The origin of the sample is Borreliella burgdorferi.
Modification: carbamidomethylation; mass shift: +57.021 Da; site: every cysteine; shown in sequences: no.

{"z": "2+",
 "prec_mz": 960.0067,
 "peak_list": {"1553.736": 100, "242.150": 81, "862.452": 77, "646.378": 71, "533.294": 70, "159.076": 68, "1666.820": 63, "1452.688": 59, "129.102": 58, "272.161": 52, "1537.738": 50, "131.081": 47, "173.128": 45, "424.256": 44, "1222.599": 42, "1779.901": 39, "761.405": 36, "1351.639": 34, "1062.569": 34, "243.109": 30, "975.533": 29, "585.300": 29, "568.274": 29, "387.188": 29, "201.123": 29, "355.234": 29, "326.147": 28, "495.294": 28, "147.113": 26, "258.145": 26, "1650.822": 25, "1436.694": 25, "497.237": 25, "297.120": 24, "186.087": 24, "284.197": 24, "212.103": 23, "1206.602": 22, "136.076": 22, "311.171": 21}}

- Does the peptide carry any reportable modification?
  Yes, it is modified: acetylation on the N-terminus.

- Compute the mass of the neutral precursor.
  Neutral mass = 2 × (m/z − 1.00728) = 1917.999 Da.

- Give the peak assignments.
  862.452 y7
646.378 y5
533.294 y4
129.102 y1-H2O
1537.738 y13
761.405 y6
975.533 y8
387.188 y3-H2O
147.113 y1
258.145 y2-H2O
1650.822 y14
1436.694 y12
1206.602 y10

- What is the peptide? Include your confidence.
  1. [Acetyl]-LLLTTECAITDIKEEK - confident, 99%

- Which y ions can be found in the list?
  y1, y4, y5, y6, y7, y8, y10, y12, y13 and y14.

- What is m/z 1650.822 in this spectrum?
  The peak at m/z 1650.822 comes from y14, that is, the last 14 residues (LTTECAITDIKEEK), charge 1+.

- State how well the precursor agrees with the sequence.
  The theoretical m/z is 960.0057, which gives an error of +1.0 ppm.